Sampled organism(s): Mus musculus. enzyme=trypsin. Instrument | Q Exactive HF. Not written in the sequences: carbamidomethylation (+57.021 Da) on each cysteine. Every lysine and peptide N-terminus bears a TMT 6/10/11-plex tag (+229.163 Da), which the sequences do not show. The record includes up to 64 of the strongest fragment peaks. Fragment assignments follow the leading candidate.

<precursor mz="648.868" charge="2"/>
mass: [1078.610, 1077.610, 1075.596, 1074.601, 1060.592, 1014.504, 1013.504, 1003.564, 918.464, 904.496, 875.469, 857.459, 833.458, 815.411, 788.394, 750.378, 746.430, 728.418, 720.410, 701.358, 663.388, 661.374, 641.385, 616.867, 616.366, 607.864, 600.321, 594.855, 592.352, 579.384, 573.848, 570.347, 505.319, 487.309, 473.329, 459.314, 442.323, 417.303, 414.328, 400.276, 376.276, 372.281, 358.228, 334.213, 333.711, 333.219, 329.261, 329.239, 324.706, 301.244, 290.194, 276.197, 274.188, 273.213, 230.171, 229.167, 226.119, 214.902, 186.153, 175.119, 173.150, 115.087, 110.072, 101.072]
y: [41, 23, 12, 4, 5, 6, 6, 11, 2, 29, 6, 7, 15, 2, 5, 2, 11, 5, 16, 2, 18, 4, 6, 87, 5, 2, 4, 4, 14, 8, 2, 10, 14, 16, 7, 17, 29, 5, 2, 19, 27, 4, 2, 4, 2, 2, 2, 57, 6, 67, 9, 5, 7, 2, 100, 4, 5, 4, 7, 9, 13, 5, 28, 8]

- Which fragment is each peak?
  y1	376.28
y2	505.32
y3	592.35
y4	663.39
b1	329.24
b2	400.28
b3	487.31
y5-CH4SO	746.43
y6-CH4SO	833.46
y7-CH4SO	904.50
b4-CH4SO	570.35
b5-CH4SO	641.39
b6-CH4SO	728.42
b7-CH4SO	857.46
a1	301.24
a2	372.28
a3	459.31
precursor-CH4SO^2	616.87
cleaved tag	230.17

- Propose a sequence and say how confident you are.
  * VASM(ox)ASEK, confident

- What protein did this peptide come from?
  Ovalbumin (SERPINB14, P01012, Gallus gallus), residues 220 to 227.

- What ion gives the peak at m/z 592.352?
  The m/z 592.352 peak is y3, meaning the last 3 residues (SEK), charge 1+.

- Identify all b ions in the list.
  b1, b2 and b3.